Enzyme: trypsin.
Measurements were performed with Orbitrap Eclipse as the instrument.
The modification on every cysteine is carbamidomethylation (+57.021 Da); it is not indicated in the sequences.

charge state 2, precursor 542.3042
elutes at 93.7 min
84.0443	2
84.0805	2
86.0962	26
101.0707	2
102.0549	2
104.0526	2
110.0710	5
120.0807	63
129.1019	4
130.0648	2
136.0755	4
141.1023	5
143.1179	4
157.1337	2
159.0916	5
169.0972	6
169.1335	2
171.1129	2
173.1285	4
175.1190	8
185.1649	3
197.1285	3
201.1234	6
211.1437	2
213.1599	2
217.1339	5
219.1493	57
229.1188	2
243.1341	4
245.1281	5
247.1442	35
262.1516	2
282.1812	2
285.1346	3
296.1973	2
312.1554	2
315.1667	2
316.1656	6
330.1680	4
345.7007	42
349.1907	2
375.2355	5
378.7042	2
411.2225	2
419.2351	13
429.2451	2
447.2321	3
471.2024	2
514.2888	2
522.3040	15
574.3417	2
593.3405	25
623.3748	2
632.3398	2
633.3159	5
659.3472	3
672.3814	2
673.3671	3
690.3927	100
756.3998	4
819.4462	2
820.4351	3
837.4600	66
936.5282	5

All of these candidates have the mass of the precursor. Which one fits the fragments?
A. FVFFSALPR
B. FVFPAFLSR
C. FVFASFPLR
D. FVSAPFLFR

B, that is, FVFPAFLSR.

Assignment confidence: firm, 99%
Explained peaks: 690.3927: y6; 837.4600: y7; 120.0807: immonium F; 219.1493: a2; 345.7007: y6++; 247.1442: b2; 86.0962: immonium L/I; 593.3405: y5; 522.3040: y4; 419.2351: y7++; 175.1190: y1; 316.1656: internal FPA; 169.0972: internal PA; 201.1234: internal LS; 245.1281: internal FP; 936.5282: y8; 217.1339: internal FP-CO; 375.2355: y3; 141.1023: internal PA-CO; 173.1285: internal LS-CO; 820.4351: y7-NH3; 673.3671: y6-NH3; 672.3814: y6-H2O; 262.1516: y2; 819.4462: y7-H2O